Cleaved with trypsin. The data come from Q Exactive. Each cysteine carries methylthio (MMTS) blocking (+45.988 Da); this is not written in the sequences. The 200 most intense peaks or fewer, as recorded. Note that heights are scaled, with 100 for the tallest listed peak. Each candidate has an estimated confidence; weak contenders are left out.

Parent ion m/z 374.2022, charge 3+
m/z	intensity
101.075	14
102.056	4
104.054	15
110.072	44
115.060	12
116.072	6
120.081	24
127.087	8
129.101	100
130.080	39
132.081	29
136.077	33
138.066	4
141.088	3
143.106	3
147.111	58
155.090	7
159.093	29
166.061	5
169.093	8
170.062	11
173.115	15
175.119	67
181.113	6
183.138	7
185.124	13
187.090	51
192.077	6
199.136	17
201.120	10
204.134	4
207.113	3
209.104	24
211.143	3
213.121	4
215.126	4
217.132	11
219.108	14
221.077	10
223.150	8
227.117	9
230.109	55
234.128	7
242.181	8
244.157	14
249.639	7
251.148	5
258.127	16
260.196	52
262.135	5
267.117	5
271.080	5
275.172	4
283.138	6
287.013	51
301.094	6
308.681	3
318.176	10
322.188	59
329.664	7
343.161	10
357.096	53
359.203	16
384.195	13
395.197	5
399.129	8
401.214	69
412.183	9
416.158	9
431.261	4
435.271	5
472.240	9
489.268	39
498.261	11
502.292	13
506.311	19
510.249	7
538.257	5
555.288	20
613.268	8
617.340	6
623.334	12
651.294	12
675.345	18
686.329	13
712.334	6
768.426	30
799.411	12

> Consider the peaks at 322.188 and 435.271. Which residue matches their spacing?
Difference 113.083, in line with leucine or isoleucine (L/I) (residue mass 113.084).

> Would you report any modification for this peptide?
Modifications to report: none.

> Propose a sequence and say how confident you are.
IAHIMGPPER, probability 99%

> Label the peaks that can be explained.
175.119 = y1, 401.214 = y3, 249.639 = y4++, 555.288 = y5, 686.329 = y6, 799.411 = y7, 322.188 = b3, 435.271 = b4, 623.334 = b6, 538.257 = y5-NH3, 102.056 = immonium E, 104.054 = immonium M, 110.072 = immonium H